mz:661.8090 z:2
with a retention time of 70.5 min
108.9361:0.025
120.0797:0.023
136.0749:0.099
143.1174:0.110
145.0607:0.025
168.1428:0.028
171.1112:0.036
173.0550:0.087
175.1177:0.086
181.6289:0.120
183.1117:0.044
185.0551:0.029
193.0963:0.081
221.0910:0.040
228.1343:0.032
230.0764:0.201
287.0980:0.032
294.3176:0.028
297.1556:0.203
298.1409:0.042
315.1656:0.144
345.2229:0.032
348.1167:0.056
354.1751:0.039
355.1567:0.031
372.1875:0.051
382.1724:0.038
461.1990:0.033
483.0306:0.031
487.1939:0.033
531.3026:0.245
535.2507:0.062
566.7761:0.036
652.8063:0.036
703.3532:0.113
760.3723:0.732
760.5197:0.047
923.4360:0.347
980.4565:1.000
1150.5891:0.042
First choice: GDGLGYGGDWAVR (confidence 99%)
Mods: none; Calculated monoisotopic mass: 1321.6051 Da; Precursor mass error: -1.3 ppm; Backbone bonds with an ion: 9 of 12; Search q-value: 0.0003; Precursor neutral mass: 1321.603 Da; Residues whose order the peaks leave open: G1-D2, G8-D9, A11-V12
Explained peaks:
108.9361:0.025 = n/a
120.0797:0.023 = n/a
136.0749:0.099 = immonium Y
143.1174:0.110 = GL-28 internal
145.0607:0.025 = a(2)
168.1428:0.028 = n/a
171.1112:0.036 = GL internal
173.0550:0.087 = b(2)
175.1177:0.086 = y(1)
181.6289:0.120 = n/a
183.1117:0.044 = n/a
185.0551:0.029 = n/a
193.0963:0.081 = GY-28 internal
221.0910:0.040 = GY internal
228.1343:0.032 = GLG internal
230.0764:0.201 = b(3)
287.0980:0.032 = n/a
294.3176:0.028 = n/a
297.1556:0.203 = n/a
298.1409:0.042 = n/a
315.1656:0.144 = n/a
345.2229:0.032 = y(3)
348.1167:0.056 = n/a
354.1751:0.039 = n/a
355.1567:0.031 = n/a
372.1875:0.051 = n/a
382.1724:0.038 = b(5)-18
461.1990:0.033 = n/a
483.0306:0.031 = n/a
487.1939:0.033 = n/a
531.3026:0.245 = y(4)
535.2507:0.062 = n/a
566.7761:0.036 = y(11)-18^2+
652.8063:0.036 = precursor-18^2+
703.3532:0.113 = y(6)
760.3723:0.732 = y(7)
760.5197:0.047 = n/a
923.4360:0.347 = y(8)
980.4565:1.000 = y(9)
1150.5891:0.042 = n/a

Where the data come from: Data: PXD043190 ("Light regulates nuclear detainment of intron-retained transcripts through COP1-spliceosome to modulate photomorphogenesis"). The analysed material came from Arabidopsis thaliana. Immunoprecipitation of tagged DCS proteins, on-bead Lys-C/trypsin digestion, StageTip cleanup; Easy-nLC 1200 with a 35 cm C18 column, 75 min gradient; Orbitrap Eclipse DDA with HCD fragmentation and ion-trap MS2. Recorded for this sample: genotype: DCS2 overexpression (YFP tag); treatment: immunoprecipitation bait DCS2 (YFP tag). Cleavage enzyme: trypsin. The fragmentation method was HCD.